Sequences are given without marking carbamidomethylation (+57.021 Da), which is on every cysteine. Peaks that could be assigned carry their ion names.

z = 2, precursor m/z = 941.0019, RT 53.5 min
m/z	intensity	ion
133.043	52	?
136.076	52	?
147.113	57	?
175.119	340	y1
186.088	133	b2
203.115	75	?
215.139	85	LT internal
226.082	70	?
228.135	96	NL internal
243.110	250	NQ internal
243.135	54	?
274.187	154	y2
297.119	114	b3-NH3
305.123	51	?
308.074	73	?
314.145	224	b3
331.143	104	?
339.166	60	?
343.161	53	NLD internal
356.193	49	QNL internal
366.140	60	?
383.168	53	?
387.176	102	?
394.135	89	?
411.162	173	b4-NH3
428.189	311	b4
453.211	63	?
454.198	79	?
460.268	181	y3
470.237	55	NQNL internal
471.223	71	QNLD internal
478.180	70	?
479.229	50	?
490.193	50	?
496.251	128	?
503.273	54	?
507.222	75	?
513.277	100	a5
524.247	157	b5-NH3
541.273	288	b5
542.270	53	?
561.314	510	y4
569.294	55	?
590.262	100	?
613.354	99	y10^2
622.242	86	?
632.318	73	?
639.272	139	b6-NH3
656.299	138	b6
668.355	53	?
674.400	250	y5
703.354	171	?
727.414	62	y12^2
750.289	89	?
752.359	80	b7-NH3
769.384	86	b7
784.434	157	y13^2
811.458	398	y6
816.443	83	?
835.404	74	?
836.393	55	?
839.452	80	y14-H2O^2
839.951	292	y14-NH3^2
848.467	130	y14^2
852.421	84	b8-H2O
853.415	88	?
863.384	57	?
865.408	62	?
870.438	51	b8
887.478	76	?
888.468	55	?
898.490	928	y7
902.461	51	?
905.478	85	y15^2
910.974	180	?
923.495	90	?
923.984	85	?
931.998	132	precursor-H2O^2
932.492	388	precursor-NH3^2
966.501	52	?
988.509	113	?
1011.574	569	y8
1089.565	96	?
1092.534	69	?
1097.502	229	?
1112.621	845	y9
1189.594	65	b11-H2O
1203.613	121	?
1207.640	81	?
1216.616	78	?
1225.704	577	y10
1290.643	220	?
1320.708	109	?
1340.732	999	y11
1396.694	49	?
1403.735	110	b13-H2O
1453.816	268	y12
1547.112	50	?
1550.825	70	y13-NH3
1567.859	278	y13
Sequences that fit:
1) ANQNLDLTISHITWVR (almost certain)
Modified residues: none; Molecular formula: C83H133N25O25; Mass error: -0.6 ppm; Bonds covered: 15 of 15; Protein match: Peroxidase (PSYICH_LOCUS11006, A0A9P0GCZ4); Location: 257-272; Neutral mass: 1879.989 Da; Stretches of unproven order: none

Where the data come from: The sample was prepared from Psylliodes chrysocephalus. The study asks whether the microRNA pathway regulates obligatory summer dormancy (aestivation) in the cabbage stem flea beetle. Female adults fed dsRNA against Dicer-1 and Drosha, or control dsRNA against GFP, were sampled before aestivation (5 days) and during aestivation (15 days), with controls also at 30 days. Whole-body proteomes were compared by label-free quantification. Conditions of this sample: material: whole body, adult females (pool of 4). The protein sample was treated with trypsin for digestion. Acquisition: HCD on Q Exactive.